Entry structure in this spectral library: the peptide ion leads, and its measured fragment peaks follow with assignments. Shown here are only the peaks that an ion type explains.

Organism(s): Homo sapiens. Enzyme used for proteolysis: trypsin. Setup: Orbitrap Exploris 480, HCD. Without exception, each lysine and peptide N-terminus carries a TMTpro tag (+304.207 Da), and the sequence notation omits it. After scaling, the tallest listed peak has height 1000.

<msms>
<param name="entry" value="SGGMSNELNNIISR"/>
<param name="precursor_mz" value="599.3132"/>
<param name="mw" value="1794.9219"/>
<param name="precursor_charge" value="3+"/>
<mzs>112.087 158.093 175.119 184.072 200.140 202.082 216.098 226.082 228.134 229.093 244.093 245.125 262.151 305.215 342.178 358.209 375.235 392.247 449.268 455.261 478.294 488.319 506.290 585.335 602.362 609.335 637.330 696.369 699.378 706.352 716.405 724.362 810.412 812.461 829.489 838.405 939.453 940.523 958.532 967.447 1072.575</mzs>
<intensities>57 98 429 70 63 128 50 72 110 209 76 122 266 146 206 51 315 97 132 43 81 168 1000 55 240 280 560 74 136 198 651 251 41 51 379 218 46 44 94 167 50</intensities>
<label>"immonium R-17" "y1-17" "y1" "SN-18 internal" "LN-28 internal" "SN internal" "NE-28 internal" "NE-18 internal" "LN internal" "NN internal" "NE internal" "y2-17" "y2" "cleaved tag" "LNN internal" "y3-17" "y3" "b1" "b2" "LNNI internal" "a3" "y4" "b3" "y5-17" "y5" "a4" "b4" "a5" "y6-17" "b5-18" "y6" "b5" "a6" "y7-17" "y7" "b6" "a7" "y8-18" "y8" "b7" "y9"</label>
</msms>
Confidence in the match: 0.99